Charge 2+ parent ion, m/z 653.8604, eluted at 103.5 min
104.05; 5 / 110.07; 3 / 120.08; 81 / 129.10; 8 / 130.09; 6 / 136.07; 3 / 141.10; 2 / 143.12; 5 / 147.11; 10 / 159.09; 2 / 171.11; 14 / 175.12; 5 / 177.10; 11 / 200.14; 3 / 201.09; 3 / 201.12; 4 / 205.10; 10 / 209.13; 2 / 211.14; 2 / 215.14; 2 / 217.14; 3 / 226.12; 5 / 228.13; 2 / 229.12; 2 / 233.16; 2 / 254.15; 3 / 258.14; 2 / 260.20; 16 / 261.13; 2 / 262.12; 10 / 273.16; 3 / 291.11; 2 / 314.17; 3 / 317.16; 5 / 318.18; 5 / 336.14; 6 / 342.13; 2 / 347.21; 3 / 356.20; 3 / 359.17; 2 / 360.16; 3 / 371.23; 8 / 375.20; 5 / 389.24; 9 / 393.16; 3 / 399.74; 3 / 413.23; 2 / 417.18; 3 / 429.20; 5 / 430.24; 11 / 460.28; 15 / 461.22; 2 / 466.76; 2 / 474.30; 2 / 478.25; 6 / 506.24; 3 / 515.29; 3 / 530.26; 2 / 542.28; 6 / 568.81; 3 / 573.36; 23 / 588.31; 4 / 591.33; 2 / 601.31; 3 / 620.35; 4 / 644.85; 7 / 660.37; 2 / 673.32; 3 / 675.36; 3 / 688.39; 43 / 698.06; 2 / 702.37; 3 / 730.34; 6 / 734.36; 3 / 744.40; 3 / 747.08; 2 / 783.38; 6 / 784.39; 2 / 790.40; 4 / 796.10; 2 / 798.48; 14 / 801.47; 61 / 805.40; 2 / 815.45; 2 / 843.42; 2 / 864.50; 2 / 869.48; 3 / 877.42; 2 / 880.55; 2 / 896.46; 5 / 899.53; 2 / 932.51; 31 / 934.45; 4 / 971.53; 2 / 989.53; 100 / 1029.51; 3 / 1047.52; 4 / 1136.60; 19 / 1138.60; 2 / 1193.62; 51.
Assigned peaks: 147.11 is y1; 260.20 is y2; 389.24 is y3; 460.28 is y4; 573.36 is y5; 688.39 is y6; 801.47 is y7; 932.51 is y8; 466.76 is y8++; 989.53 is y9; 1136.60 is y10; 568.81 is y10++; 1193.62 is y11; 171.11 is b2; 318.18 is b3; 375.20 is b4; 506.24 is b5; 1047.52 is b10; 129.10 is y1-H2O; 130.09 is y1-NH3; 371.23 is y3-H2O; 588.31 is y11-H2O++; 601.31 is b6-H2O; 1029.51 is b10-H2O; 143.12 is a2; 347.21 is a4; 478.25 is a5; 644.85 is precursor-H2O++; 177.10 is internal-GF-CO; 201.09 is internal-AE; 201.12 is internal-LD-CO; 205.10 is internal-GF; 229.12 is internal-LD; 262.12 is internal-GFG; 314.17 is internal-LAE; 336.14 is internal-FGM; 360.16 is internal-MLD; 393.16 is internal-GFGM; 417.18 is internal-GMLD; 429.20 is internal-DLAE; 104.05 is imm(M); 120.08 is imm(F)
Suggested sequence: LGFGMLDLAELK (high)
Modifications: none | Monoisotopic mass: 1305.7003 Da | Error: +4.6 ppm | Explained intensity: 77% | Neutral mass: 1305.706 Da | Order not shown by the fragments: none

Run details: This sample is of Toxoplasma gondii ME49 origin. The sample: strain: ME49; extract: in-gel tryptic digest. Proteins were subjected to digestion with trypsin. Instrument of acquisition: Orbitrap Eclipse.